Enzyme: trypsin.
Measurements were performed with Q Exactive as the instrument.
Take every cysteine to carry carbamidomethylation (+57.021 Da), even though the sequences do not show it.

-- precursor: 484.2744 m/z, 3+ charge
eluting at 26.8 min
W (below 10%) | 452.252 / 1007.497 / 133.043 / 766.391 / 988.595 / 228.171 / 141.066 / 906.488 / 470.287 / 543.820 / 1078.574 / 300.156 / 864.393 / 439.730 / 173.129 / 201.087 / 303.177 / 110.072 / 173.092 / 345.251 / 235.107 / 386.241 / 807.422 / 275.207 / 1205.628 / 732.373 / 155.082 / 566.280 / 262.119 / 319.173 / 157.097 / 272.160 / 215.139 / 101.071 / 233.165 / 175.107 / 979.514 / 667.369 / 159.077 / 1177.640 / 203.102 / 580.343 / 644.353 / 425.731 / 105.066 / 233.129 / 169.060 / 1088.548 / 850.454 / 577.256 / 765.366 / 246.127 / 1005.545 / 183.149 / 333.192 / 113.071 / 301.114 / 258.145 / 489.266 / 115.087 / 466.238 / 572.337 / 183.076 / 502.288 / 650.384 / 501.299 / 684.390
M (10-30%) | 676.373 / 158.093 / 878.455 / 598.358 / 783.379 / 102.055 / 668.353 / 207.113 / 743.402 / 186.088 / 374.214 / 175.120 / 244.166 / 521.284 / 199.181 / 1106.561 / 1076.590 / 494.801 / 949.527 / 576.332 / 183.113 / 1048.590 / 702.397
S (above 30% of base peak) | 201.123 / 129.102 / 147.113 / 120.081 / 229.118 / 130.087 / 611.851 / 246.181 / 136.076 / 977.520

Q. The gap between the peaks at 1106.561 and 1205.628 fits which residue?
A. A residue mass of 99.068, that of valine (V), matches the observed gap of 99.067.

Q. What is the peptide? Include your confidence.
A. VEAYGGRPYLVVK - 0.99

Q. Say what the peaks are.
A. [(201.123, "a2"), (129.102, "y1-H2O"), (147.113, "y1"), (229.118, "b2"), (130.087, "y1-NH3"), (611.851, "y11²⁺"), (246.181, "y2"), (136.076, "imm(Y)"), (676.373, "y12²⁺"), (102.055, "imm(E)"), (207.113, "internal AY-CO"), (1106.561, "b10"), (494.801, "y9²⁺"), (576.332, "y10²⁺"), (988.595, "y9"), (228.171, "y2-H2O"), (1078.574, "a10"), (300.156, "b3"), (173.129, "y3²⁺"), (201.087, "internal EA"), (173.092, "internal EA-CO"), (345.251, "y3"), (235.107, "internal AY"), (1205.628, "b11"), (272.160, "a3"), (667.369, "y12-H2O²⁺"), (1177.640, "a11"), (1088.548, "b10-H2O"), (183.076, "internal EA-H2O")]

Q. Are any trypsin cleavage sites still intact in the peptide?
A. No site was missed.

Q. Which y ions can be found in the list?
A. y1, y2, y3, y9, y10, y11 and y12.

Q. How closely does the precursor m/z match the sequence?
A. Expected m/z 484.2733; deviation +2.3 ppm.

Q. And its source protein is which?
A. Prepilin-type N-terminal cleavage/methylation domain protein (MXAN_1367, Q1DCJ9), residues 216 to 228.